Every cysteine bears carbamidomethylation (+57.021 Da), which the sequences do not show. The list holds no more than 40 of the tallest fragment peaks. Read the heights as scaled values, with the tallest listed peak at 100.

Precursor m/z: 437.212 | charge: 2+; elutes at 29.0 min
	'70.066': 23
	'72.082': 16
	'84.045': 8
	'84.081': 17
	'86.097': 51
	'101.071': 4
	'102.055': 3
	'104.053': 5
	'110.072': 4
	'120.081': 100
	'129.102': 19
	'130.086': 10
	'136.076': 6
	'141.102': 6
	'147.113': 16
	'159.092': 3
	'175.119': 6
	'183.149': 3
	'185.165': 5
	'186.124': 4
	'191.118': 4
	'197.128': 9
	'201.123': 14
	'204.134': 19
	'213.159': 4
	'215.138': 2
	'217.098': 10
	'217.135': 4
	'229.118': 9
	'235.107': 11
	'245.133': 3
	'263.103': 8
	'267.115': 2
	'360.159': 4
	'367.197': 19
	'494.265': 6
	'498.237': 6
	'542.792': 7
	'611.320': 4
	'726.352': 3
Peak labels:
147.113 → y1 +K
204.134 → y2 +G
367.197 → y3 +Y
498.237 → y4 +M
611.320 → y5 +L
726.352 → y6 +D
263.103 → b2 +FD
129.102 → y1-H2O
130.086 → y1-NH3
186.124 → y2-H2O
235.107 → a2
201.123 → internal DL-CO
217.135 → internal LM-CO
229.118 → internal DL
245.133 → internal LM
360.159 → internal DLM
84.081 → immonium K-NH3
86.097 → immonium L/I
104.053 → immonium M
120.081 → immonium F
136.076 → immonium Y
Possible sequences:
* FDLMYGK (99%)
Bond coverage: 6 of 6
Protein match: Tubulin alpha chain (EmuJ_000886400, A0A068YD59)
Location: 454-460
Species: Echinococcus multilocularis
Measured neutral mass: 872.409 Da
Residues whose order the peaks leave open: none

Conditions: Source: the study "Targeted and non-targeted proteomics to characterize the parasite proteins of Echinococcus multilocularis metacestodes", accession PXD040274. Organism: Echinococcus multilocularis. Recorded for this sample: material: metacestode vesicle tissue; method: nanoLC C18, Q Exactive, data-dependent label-free. Proteins were subjected to digestion with trypsin. The spectra were recorded with HCD fragmentation.